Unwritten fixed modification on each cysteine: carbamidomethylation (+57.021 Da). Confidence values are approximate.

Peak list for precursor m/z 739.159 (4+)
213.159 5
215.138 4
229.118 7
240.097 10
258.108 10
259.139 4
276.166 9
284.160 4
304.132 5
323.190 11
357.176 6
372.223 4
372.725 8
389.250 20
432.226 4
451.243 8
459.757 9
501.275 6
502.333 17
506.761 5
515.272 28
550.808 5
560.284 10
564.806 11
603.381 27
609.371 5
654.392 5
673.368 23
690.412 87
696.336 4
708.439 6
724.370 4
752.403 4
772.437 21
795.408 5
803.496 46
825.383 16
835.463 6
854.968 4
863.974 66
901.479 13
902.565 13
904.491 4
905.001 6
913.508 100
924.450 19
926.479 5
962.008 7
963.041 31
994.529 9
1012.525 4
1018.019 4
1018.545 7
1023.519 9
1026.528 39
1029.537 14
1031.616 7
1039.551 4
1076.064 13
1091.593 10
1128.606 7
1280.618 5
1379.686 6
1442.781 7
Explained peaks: 213.159: int IV, 215.138: int TI, 229.118: int VE, 240.097: int EQ-H2O, 258.108: int EQ, 259.139: y2-NH3, 276.166: y2, 304.132: b3, 357.176: int VEQ, 372.223: y3-NH3, 389.250: y3, 432.226: b4, 451.243: b8^2+, 502.333: y4, 506.761: b9-NH3^2+, 515.272: b9^2+, 560.284: b5, 564.806: b10^2+, 603.381: y5, 609.371: b6-CH4SO, 673.368: b6, 690.412: y6, 708.439: b7-CH4SO, 772.437: b7, 803.496: y7, 835.463: y15^2+, 854.968: y16-H2O^2+, 863.974: y16^2+, 901.479: b8, 902.565: y8, 905.001: y17-NH3^2+, 913.508: y17^2+, 962.008: b18^2+, 963.041: y18^2+, 1018.019: b19-NH3^2+, 1026.528: b19^2+, 1029.537: b9, 1031.616: y9, 1076.064: b20^2+, 1091.593: y20^2+, 1128.606: b10, 1442.781: y13
Proposed sequence: VGM(ox)KQIVEQVVGARPNEAEVLSTILTR (prob. 0.99)
Mods: oxidation on M3
Chemical formula: C127H221N37O41S
Monoisotopic mass: 2952.6066 Da
Share of listed intensity explained: 82%
Backbone bonds with an ion: 19 of 26
Precursor neutral mass: 2952.607 Da
Order taken from the database: V1-M3, A13-R14, P15-A18, T26-R27

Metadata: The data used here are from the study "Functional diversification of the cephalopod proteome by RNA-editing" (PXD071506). Species in the dataset: Homo sapiens and Doryteuthis pealeii. The protease used was trypsin. How were the spectra acquired? On Orbitrap Exploris 480, using HCD.